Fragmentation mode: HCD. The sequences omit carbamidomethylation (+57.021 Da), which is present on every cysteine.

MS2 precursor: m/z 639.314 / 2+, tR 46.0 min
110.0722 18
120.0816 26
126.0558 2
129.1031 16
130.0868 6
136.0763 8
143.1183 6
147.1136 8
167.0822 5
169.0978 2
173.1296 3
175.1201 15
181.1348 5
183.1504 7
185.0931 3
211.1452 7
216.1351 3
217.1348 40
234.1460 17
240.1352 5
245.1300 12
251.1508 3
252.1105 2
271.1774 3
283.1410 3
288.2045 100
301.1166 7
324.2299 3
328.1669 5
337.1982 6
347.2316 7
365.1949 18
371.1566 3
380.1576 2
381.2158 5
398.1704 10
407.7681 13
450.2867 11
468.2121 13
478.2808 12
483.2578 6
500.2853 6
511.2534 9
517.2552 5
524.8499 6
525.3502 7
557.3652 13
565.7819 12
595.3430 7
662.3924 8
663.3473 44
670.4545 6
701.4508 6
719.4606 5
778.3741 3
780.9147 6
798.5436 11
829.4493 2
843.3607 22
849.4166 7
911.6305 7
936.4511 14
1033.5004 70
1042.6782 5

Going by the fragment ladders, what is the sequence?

From precursor m/z 639.314 and charge 2+, the neutral mass comes to 1276.613 Da.

y series | from C-terminus | start H2O + H+ (19.018):
y1 175.1201: +156.1023 = R
y2 288.2045: +113.0844 = L/I
y4 500.2853: +212.0808 = possibly D + P
y5 663.3473: +163.0620 = Y
y6 778.3741: +115.0268 = D
y7 849.4166: +71.0425 = A
y8 936.4511: +87.0345 = S
y9 1033.5004: +97.0493 = P
What is left from the last y ion to MH+: 244.12 = possibly F + P, or L/I + M

The steps fix [244.12]PSADY[212.0808]LR, where a mass stands for residues that they leave open. Leu and Ile weigh the same, so both are written L.

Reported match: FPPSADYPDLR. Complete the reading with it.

- FP: calculated 244.121, observed 244.12
- PD: calculated 212.080, observed 212.0808
The peptide's calculated mass is 1276.609 Da.

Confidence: very strong, 99%
What each peak is: imm F at 120.0816 | imm Y at 136.0763 | int(PS-H2O) at 167.0822 | y1 at 175.1201 | int(PS) at 185.0931 | a2 at 217.1348 | b2 at 245.1300 | y2-NH3 at 271.1774 | y2 at 288.2045 | int(PSAD) at 371.1566 | int(PPSAD) at 468.2121 | y4-NH3 at 483.2578 | y4 at 500.2853 | y9 2+ at 517.2552 | y10 2+ at 565.7819 | y5 at 663.3473 | y6 at 778.3741 | y7 at 849.4166 | y8 at 936.4511 | y9 at 1033.5004